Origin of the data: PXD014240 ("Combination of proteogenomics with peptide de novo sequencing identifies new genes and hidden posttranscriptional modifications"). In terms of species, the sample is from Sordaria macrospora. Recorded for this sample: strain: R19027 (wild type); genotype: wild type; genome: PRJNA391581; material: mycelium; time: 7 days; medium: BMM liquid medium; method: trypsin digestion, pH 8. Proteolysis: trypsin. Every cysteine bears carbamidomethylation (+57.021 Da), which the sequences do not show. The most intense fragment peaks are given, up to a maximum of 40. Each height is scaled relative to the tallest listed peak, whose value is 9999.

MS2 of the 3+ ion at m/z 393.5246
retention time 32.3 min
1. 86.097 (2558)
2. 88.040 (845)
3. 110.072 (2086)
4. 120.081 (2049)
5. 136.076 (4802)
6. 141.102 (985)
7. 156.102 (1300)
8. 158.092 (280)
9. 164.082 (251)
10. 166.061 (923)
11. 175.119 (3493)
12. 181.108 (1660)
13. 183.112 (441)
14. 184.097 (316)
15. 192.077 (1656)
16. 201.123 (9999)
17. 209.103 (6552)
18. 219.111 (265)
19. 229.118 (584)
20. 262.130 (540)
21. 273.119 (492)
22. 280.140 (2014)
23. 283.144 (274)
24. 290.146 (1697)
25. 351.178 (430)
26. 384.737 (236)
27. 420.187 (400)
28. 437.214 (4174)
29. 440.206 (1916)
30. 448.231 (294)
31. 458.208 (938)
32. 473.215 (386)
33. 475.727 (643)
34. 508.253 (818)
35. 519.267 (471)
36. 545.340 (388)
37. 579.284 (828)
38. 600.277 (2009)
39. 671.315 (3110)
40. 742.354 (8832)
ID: DIAHAAYFDR, 99%
PTMs: none
Formula: C53H75N15O16
Calculated monoisotopic mass: 1177.5516 Da
Precursor error: +0.3 ppm
Bonds covered: 8 of 9
Protein match: xanthine dehydrogenase (SMACR_04084, A0A8S8ZLZ7)
Measured neutral mass: 1177.552 Da
Assigned peaks:
  86.097 immonium L/I
  88.040 a_1
  110.072 immonium H
  120.081 immonium F
  136.076 immonium Y
  158.092 y_1-17
  175.119 y_1
  181.108 internal AH-28
  201.123 a_2
  209.103 internal AH
  219.111 b_4(2+)
  229.118 b_2
  273.119 y_2-17
  280.140 internal AHA
  290.146 y_2
  351.178 internal AHAA
  420.187 y_3-17
  437.214 b_4
  440.206 y_7(2+)
  475.727 y_8(2+)
  508.253 b_5
  579.284 b_6
  600.277 y_4
  671.315 y_5
  742.354 b_7